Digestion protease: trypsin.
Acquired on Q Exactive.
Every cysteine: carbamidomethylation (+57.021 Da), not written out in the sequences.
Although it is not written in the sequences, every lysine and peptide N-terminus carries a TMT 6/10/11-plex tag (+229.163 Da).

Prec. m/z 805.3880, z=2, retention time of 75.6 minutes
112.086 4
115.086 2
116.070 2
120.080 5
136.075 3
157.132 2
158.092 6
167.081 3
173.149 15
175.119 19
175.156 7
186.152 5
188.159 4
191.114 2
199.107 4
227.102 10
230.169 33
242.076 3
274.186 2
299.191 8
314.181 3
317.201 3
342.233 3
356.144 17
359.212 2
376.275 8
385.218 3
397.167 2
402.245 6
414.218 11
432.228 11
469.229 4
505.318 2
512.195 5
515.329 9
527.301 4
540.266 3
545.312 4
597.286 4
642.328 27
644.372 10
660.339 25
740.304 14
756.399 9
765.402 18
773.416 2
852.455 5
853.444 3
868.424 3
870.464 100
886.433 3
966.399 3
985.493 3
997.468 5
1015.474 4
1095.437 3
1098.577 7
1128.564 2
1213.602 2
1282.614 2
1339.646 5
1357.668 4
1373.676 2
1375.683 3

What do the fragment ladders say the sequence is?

With m/z 805.3880 and charge 2+, the precursor has a neutral mass of 1608.761 Da.

y series, reading in from the C-terminus, initial value water plus a proton (19.018):
y1 175.119: +156.101 = R
y2 274.186: +99.067 = V
y(n) 402.245: +128.059 = a mass that would fit Q, or A + G
y(n) 515.329: +113.084 = L/I
y(n) 644.372: +129.043 = E
y(n) 773.416: +129.044 = E
y(n) 870.464: +97.048 = P
y(n) 985.493: +115.029 = D
y(n) 1098.577: +113.084 = L/I
y(n) 1213.602: +115.025 = D
Delta mass, final y ion to intact peptide (MH+): 396.17 = S(+79.97) with the terminal +229.16

The b series goes from the N-terminus, and its starting value is a proton (1.007):
b1 397.167: +396.160 = S(+79.97) with the terminal +229.16
b2 512.195: +115.028 = D
b4 740.304: +228.109 = a mass that would fit D + L/I, or E + V, or M + P
b6 966.399: +226.095 = a mass that would fit E + P
b7 1095.437: +129.038 = E

Together the steps give S(ph)DLDPEEL<gap 128.059>VR, with each open stretch written as its mass. L stands for leucine or isoleucine, which have the same mass.

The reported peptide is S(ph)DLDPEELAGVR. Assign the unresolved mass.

AG weighs 128.059, for the gap of 128.059.
Whole peptide: calculated 1608.760 Da, measured 1608.761.

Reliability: 0.99
What each peak is: y8 at 870.46; cleaved tag at 230.17; b4-H3PO4 at 642.33; y1 at 175.12; internal-PEE at 356.14; b4 at 740.30; b2-H3PO4 at 414.22; y6 at 644.37; internal-PE at 227.10; precursor-H3PO4 2+ at 756.40; y5 at 515.33; y10 at 1098.58; y1-NH3 at 158.09; y4 at 402.25; b2 at 512.20; y8-H2O at 852.46; b7-H3PO4 at 997.47; internal-PEEL at 469.23; b3-H3PO4 at 527.30; Imm-R-NH3 at 112.09; a3 at 597.29; internal-PE-CO at 199.11; b6 at 966.40; y3-NH3 at 314.18; y4-NH3 at 385.22; internal-PEELA at 540.27; y9 at 985.49; b6-H3PO4 at 868.42; y8-NH3 at 853.44; b7 at 1095.44; y7 at 773.42; y11 at 1213.60; b1 at 397.17; y2 at 274.19